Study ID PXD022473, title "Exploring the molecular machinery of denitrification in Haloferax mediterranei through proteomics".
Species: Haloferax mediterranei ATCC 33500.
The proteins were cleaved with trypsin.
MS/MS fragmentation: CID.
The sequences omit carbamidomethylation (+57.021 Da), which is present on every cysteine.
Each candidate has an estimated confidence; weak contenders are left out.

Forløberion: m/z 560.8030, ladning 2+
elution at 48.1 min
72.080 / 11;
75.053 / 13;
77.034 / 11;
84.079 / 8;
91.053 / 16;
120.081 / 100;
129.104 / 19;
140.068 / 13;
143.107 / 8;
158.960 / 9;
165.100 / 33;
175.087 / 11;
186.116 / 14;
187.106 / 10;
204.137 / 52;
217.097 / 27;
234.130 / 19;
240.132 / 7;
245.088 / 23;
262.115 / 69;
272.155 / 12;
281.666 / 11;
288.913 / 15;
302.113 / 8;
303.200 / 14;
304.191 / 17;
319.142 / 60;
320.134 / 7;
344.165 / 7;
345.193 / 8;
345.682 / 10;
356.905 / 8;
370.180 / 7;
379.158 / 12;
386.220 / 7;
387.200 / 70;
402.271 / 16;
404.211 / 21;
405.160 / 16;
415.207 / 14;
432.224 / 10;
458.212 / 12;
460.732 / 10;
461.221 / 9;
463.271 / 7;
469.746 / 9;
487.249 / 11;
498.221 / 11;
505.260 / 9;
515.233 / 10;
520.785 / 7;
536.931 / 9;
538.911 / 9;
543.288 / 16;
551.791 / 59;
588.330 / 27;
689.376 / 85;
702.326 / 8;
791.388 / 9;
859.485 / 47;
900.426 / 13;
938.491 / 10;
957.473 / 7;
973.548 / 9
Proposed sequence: FNGLTGEVVGK
Est. probability: 99%
Modifications: none
Chemical formula: C50H81N13O16
Precursor error: -0.9 ppm
Backbone bonds with an ion: 8 of 10
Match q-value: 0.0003
Source protein: Large ribosomal subunit protein eL21 (rpl21R, I3R877)
Position in protein: 57-67
Neutral mass: 1119.591 Da
Order not shown by the fragments: G6-E7, G10-K11
Peaks accounted for:
72.080 / 11 imm V;
75.053 / 13 n/a;
77.034 / 11 n/a;
84.079 / 8 n/a;
91.053 / 16 n/a;
120.081 / 100 imm F;
129.104 / 19 n/a;
140.068 / 13 n/a;
143.107 / 8 n/a;
158.960 / 9 n/a;
165.100 / 33 n/a;
175.087 / 11 n/a;
186.116 / 14 n/a;
187.106 / 10 y2-17;
204.137 / 52 y2;
217.097 / 27 n/a;
234.130 / 19 n/a;
240.132 / 7 n/a;
245.088 / 23 b2-17;
262.115 / 69 b2;
272.155 / 12 n/a;
281.666 / 11 n/a;
288.913 / 15 n/a;
302.113 / 8 b3-17;
303.200 / 14 y3;
304.191 / 17 n/a;
319.142 / 60 b3;
320.134 / 7 n/a;
344.165 / 7 n/a;
345.193 / 8 y7^2+;
345.682 / 10 n/a;
356.905 / 8 n/a;
370.180 / 7 n/a;
379.158 / 12 n/a;
386.220 / 7 n/a;
387.200 / 70 n/a;
402.271 / 16 y4;
404.211 / 21 n/a;
405.160 / 16 n/a;
415.207 / 14 n/a;
432.224 / 10 b4;
458.212 / 12 n/a;
460.732 / 10 n/a;
461.221 / 9 n/a;
463.271 / 7 n/a;
469.746 / 9 n/a;
487.249 / 11 n/a;
498.221 / 11 n/a;
505.260 / 9 n/a;
515.233 / 10 n/a;
520.785 / 7 n/a;
536.931 / 9 n/a;
538.911 / 9 n/a;
543.288 / 16 n/a;
551.791 / 59 precursor-18^2+;
588.330 / 27 y6;
689.376 / 85 y7;
702.326 / 8 n/a;
791.388 / 9 n/a;
859.485 / 47 y9;
900.426 / 13 n/a;
938.491 / 10 n/a;
957.473 / 7 b10-17;
973.548 / 9 y10